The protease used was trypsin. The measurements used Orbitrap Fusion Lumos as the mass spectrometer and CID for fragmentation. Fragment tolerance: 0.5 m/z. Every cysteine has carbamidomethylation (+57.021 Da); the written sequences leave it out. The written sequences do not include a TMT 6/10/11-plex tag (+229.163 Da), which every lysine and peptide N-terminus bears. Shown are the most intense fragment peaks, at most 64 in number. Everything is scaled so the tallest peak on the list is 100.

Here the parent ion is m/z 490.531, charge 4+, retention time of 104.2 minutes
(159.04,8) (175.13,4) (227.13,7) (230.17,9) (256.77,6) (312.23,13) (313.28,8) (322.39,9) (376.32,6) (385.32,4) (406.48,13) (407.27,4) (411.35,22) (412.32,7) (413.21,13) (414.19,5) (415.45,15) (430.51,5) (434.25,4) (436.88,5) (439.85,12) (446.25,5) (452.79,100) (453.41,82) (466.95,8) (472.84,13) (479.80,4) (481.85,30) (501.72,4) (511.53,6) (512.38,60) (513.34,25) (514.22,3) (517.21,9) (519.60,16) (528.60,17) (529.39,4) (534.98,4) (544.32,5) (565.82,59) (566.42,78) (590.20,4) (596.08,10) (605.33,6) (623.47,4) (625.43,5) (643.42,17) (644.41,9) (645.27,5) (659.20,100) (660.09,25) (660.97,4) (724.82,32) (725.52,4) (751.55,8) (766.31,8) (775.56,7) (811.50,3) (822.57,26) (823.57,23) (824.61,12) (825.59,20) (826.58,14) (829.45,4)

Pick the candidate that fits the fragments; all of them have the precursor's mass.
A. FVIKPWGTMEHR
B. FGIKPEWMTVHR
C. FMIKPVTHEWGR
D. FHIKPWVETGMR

B, namely FGIKPEWMTVHR. Compare the matched b and y ions: 6 for A, 19 for B, 4 for C and 5 for D.

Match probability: 99%
Peak labels: 159.04 (W immonium), 175.13 (y1), 312.23 (y2), 322.39 (y5(2+)), 406.48 (a2 or y6-H2O(2+)), 411.35 (y3), 412.32 (y3+i), 415.45 (y6(2+)), 434.25 (b2), 452.79 (b4(2+)), 479.80 (y7(2+)), 512.38 (y4), 513.34 (y4+i), 528.60 (y8(2+) or y11(3+)), 565.82 (b6(2+)), 596.08 (b11(3+)), 625.43 (y5-H2O), 643.42 (y5), 659.20 (b7(2+)), 724.82 (b8(2+)), 829.45 (y6)